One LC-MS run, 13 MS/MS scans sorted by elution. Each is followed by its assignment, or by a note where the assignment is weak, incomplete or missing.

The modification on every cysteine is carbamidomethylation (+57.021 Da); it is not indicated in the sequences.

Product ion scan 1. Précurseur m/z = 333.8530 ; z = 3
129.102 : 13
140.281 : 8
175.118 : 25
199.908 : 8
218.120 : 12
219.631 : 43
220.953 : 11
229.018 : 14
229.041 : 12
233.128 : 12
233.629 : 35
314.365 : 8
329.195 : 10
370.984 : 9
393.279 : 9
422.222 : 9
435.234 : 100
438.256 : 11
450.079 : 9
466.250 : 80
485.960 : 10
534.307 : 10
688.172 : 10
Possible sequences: {"RATHVPYR": 0.99}
Matched intensity: 63%
Measured neutral mass: 998.537 Da
What each peak is: 175.118: y1, 218.120: y3 2+, 233.629: b4 2+, 329.195: b3, 422.222: y7 2+, 435.234: y3, 438.256: a4, 466.250: b4, 534.307: y4

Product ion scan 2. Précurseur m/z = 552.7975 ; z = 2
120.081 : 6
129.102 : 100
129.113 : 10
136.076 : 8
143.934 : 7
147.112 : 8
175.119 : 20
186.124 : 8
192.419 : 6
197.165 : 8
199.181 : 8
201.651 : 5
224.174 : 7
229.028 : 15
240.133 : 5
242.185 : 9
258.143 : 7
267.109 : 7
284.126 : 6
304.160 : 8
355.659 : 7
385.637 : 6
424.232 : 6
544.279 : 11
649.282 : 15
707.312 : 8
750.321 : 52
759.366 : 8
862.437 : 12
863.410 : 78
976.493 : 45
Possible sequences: {"KLITSEEER": 0.99}
Matched intensity: 50%
Measured neutral mass: 1103.580 Da
What each peak is: 129.113: imm(R), 175.119: y1, 224.174: b2-H2O, 242.185: b2, 304.160: y2, 544.279: precursor-NH3 2+, 649.282: y5, 750.321: y6, 863.410: y7, 976.493: y8

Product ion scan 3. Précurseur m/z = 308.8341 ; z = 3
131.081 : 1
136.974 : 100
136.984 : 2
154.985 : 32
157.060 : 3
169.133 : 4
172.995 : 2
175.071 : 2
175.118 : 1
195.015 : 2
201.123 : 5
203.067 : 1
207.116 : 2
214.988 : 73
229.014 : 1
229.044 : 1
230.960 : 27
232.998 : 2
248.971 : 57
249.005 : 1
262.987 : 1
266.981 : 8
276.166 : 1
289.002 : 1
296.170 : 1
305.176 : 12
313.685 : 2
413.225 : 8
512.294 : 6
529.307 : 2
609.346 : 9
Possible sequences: {"SDLPVHTR": 0.90}
Matched intensity: 12%
Measured neutral mass: 923.480 Da
What each peak is: 175.071: a2, 175.118: y1, 203.067: b2, 207.116: y3 2+, 276.166: y2, 296.170: y5-H2O 2+, 305.176: y5 2+, 413.225: y3, 512.294: y4, 609.346: y5

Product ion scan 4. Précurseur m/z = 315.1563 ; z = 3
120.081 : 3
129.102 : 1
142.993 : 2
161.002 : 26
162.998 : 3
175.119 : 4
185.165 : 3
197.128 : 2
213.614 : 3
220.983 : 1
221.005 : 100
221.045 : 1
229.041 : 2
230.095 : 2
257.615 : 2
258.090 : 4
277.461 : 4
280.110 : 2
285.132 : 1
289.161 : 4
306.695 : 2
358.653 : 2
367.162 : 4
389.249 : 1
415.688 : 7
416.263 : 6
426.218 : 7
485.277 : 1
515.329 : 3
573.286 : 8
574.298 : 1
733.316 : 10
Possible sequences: {"LPCFHGGR": 0.99}
Matched intensity: 25%
Measured neutral mass: 942.447 Da
What each peak is: 120.081: imm(F), 175.119: y1, 213.614: y4 2+, 277.461: y7 3+, 289.161: y3, 358.653: y6-NH3 2+, 367.162: y6 2+, 415.688: y7 2+, 426.218: y4, 573.286: y5, 733.316: y6

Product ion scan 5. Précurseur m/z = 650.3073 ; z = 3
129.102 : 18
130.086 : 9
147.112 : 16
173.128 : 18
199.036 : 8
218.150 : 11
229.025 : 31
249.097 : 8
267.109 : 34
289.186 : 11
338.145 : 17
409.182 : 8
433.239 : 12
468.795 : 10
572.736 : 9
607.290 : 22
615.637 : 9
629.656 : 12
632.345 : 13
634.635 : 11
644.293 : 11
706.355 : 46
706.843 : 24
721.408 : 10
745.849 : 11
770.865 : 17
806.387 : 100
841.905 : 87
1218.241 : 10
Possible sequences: {"[Acetyl]-SHAAEPARDGVEASAEGPR": 0.60}
Measured neutral mass: 1947.900 Da
What each peak is: 249.097: b2-H2O, 267.109: b2, 338.145: b3, 409.182: b4, 607.290: y18 3+, 706.355: y14 2+, 770.865: y15 2+, 806.387: y16 2+, 841.905: y17 2+

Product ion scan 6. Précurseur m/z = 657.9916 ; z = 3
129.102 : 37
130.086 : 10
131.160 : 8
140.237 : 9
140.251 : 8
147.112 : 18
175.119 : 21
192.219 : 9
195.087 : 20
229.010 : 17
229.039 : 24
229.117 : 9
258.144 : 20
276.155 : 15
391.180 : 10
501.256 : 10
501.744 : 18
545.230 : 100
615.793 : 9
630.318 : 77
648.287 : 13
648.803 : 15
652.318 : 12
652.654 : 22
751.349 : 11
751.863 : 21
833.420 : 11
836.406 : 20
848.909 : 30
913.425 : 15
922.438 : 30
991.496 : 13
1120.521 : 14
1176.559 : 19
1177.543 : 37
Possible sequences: {"KGDGISPLREEAAGAEDEK": 0.90}
Matched intensity: 36%
Measured neutral mass: 1970.953 Da
What each peak is: 129.102: y1-H2O, 130.086: y1-NH3, 147.112: y1, 258.144: y2-H2O, 276.155: y2, 391.180: y3, 648.287: y6, 652.318: precursor-NH3 3+, 652.654: precursor-NH3 3+ iso1, 751.349: y14 2+, 836.406: y16 2+, 848.909: b17 2+, 913.425: b18 2+, 922.438: y18 2+

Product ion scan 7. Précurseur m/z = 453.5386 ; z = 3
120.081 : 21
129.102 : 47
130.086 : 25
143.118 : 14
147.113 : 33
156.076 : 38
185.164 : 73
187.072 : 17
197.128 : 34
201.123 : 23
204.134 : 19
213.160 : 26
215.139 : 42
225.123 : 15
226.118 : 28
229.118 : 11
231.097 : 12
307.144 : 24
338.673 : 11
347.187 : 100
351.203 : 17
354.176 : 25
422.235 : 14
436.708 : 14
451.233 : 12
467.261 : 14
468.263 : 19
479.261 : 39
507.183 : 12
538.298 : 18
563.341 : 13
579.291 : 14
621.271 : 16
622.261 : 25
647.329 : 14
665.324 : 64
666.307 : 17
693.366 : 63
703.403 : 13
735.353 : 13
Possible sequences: {"VEEEHLWECK": 0.99}
Matched intensity: 22%
Measured neutral mass: 1357.594 Da
What each peak is: 129.102: y1-H2O, 130.086: y1-NH3, 147.113: y1, 201.123: a2, 229.118: b2, 307.144: y2, 436.708: y6 2+, 621.271: y9-H2O 2+, 622.261: y4, 735.353: y5

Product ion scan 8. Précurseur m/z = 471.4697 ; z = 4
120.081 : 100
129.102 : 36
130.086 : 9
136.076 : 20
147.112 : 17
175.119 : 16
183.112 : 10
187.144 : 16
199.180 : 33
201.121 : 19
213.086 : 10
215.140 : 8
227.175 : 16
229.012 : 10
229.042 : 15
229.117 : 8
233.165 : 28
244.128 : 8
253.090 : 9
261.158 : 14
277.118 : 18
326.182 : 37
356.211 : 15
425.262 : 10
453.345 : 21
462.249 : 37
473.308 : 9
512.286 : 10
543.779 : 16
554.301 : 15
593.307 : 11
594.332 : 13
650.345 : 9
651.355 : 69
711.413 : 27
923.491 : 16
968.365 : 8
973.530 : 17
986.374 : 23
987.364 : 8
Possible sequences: {"SSVHSEEDDFVPELHR": 0.90}
Matched intensity: 35%
Measured neutral mass: 1881.850 Da
What each peak is: 120.081: imm(F), 175.119: y1, 326.182: y5 2+, 425.262: y3, 554.301: y4, 651.355: y5, 968.365: b9-H2O, 986.374: b9

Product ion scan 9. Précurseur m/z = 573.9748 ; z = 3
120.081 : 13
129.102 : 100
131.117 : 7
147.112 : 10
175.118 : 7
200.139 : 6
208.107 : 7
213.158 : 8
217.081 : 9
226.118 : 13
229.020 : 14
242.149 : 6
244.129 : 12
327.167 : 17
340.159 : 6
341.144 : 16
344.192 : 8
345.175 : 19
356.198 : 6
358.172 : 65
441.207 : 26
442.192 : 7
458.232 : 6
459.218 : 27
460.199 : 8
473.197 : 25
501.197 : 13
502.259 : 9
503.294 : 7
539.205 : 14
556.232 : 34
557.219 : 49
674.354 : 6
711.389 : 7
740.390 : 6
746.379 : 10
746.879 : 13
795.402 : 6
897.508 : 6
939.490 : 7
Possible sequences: {"LQLELEKLQADYEK": 0.60}
Measured neutral mass: 1718.903 Da
What each peak is: 129.102: y1-H2O, 147.112: y1, 242.149: b2, 674.354: y11-H2O 2+, 795.402: y13-NH3 2+

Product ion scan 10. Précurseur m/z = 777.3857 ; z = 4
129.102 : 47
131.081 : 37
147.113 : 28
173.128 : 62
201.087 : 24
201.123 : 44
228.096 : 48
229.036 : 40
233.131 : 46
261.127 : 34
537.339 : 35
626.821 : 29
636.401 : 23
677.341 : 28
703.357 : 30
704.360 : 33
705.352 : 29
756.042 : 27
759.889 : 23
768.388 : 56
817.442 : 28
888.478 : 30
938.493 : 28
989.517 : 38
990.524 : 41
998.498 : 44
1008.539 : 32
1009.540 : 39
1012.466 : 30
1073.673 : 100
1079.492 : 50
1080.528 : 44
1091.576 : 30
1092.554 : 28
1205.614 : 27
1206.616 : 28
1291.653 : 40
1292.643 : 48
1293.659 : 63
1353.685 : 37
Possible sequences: {"ASSISLDHNSVSSSSENSDEPLNLTFIKK": 0.60}
Measured neutral mass: 3105.514 Da
What each peak is: 129.102: y1-H2O, 131.081: a2, 147.113: y1, 228.096: b3-H2O, 537.339: y9 2+, 636.401: y5, 998.498: y18 2+, 1012.466: b10, 1073.673: y9

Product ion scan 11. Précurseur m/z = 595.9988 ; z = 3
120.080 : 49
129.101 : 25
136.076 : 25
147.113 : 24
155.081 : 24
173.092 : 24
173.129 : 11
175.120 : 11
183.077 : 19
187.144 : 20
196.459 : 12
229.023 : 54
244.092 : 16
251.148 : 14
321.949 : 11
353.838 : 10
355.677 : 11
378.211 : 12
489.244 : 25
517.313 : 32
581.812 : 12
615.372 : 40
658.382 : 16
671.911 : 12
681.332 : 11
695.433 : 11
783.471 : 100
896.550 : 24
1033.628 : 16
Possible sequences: {"EAENIPVHLPNIQALK": 0.90}
Matched intensity: 51%
Measured neutral mass: 1784.975 Da
What each peak is: 129.101: y1-H2O, 147.113: y1, 173.092: a2, 183.077: b2-H2O, 244.092: int EN, 251.148: int HL, 517.313: y9 2+, 615.372: y11 2+, 671.911: y12 2+, 783.471: y7, 896.550: y8, 1033.628: y9

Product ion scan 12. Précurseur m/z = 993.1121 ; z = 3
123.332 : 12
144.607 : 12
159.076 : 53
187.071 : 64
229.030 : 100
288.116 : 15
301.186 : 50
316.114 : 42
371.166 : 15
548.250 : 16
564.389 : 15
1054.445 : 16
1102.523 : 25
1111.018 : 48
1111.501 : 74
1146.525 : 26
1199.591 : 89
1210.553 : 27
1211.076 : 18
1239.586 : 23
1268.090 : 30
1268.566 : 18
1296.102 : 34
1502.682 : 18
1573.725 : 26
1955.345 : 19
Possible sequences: {"DAEAGGGGAAPVVQSHASFTIEFDDCSPGK": 0.90}
Matched intensity: 47%
Measured neutral mass: 2976.314 Da
What each peak is: 159.076: a2, 187.071: b2, 288.116: a3, 301.186: y3, 316.114: b3, 548.250: y5, 1102.523: y20-NH3 2+, 1111.018: y20 2+, 1146.525: y21 2+, 1210.553: y23 2+, 1268.566: y11, 1296.102: y26 2+

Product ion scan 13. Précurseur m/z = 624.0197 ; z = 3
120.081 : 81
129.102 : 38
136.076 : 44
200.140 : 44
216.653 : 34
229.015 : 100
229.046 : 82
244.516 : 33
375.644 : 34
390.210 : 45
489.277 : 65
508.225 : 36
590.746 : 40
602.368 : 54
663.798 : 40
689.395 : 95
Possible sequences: {"KPIPLVSDLAM[Oxidation]SLVQSR": 0.90}
Matched intensity: 30%
Measured neutral mass: 1869.037 Da
What each peak is: 390.210: y3, 489.277: y4, 602.368: y5, 689.395: y6

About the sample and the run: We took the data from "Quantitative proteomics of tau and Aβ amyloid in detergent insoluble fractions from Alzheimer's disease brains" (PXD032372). Taxon: Homo sapiens. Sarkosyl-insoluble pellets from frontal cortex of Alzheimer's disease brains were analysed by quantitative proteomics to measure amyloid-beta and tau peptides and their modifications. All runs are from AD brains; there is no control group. Experimental condition: material: frontal cortex; clinical group: Alzheimer's disease. Digestion protease: trypsin. The instrument was Orbitrap Eclipse, and the fragmentation method was HCD.